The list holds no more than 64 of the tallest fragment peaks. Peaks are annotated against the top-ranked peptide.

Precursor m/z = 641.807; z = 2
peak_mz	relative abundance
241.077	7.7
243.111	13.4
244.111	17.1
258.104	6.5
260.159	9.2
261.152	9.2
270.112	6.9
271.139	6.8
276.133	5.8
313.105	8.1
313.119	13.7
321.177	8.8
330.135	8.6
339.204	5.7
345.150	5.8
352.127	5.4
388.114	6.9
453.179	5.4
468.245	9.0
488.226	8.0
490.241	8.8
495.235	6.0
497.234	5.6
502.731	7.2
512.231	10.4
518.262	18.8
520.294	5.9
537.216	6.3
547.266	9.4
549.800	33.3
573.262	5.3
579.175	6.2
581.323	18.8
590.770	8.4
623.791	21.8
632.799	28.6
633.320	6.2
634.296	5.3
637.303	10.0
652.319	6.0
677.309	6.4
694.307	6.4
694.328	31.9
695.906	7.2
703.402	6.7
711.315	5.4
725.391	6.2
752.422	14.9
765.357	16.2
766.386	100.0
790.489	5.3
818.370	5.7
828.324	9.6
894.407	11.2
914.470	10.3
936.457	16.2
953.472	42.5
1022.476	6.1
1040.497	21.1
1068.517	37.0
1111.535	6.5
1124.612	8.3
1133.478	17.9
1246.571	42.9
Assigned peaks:
490.241 y3
637.303 y4
694.328 y5
765.357 y6
894.407 y7
1022.476 y8
518.262 b4
677.309 y5-NH3
502.731 y8-H2O²⁺
632.799 p-H2O²⁺
Best candidate: IFQEAGFEWR (0.90)
Modified residues: none
Chemical formula: C61H83N15O16
Intensity explained: 17%
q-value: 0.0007
Protein: 3-isopropylmalate dehydratase (LEU1, P07264)
Residues: 408-417
Neutral mass: 1281.599 Da
Order taken from the database: I1-F2, E8-R10

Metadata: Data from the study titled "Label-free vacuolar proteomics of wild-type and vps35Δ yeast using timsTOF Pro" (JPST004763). The sample was sourced from Saccharomyces cerevisiae. Experimental condition: strain: BY4741; material: isolated vacuoles; genotype: wild type; time: stationary phase. enzyme=trypsin. Instrument of acquisition: timsTOF Pro.